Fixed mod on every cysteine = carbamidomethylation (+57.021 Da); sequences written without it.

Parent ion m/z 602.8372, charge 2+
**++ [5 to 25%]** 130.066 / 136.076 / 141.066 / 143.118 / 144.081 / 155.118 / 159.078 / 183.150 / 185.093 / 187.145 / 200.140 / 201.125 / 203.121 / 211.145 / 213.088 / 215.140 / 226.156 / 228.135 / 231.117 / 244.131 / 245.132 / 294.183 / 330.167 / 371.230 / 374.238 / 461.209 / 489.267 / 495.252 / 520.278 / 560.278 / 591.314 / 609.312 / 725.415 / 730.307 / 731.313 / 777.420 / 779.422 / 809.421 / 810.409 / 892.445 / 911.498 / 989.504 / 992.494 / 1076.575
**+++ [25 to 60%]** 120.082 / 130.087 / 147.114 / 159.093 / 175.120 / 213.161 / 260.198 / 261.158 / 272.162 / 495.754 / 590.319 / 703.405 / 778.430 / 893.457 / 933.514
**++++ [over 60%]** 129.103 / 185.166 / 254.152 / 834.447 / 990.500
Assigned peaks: {"y1 +K": 147.114, "y2 +N": 261.158, "y3 +L": 374.238, "y4 +D": 489.267, "y5 +T": 590.319, "y6 +I": 703.405, "y7 +M": 834.447, "y8 +V": 933.514, "b2 +GT": 159.078, "b3 +I": 272.162, "b4 +V": 371.230, "y1-H2O": 129.103, "y1-NH3": 130.087, "y2-NH3": 244.131, "b2-H2O": 141.066, "b3-H2O": 254.152, "internal ITD": 330.167, "internal MITD": 461.209}
Best match: GTIVMITDLNK
Assignment confidence: very strong
Alternative assignments: none found
Modifications: none
Molecular formula: C52H93N13O17S
Theoretical neutral mass: 1203.6533 Da
Explained intensity: 43%
Cleavages seen: 9 of 10
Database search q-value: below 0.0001
Residues whose order the peaks leave open: G1-T2

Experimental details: Species: Arabidopsis thaliana. Conditions of this sample: strain: Col-0; genotype: wild type; material: seedlings (cotyledons); treatment: lincomycin; time: 6 days after sowing; extract: soluble protein fraction. Proteins were digested with trypsin. Instrument for these spectra: Q Exactive.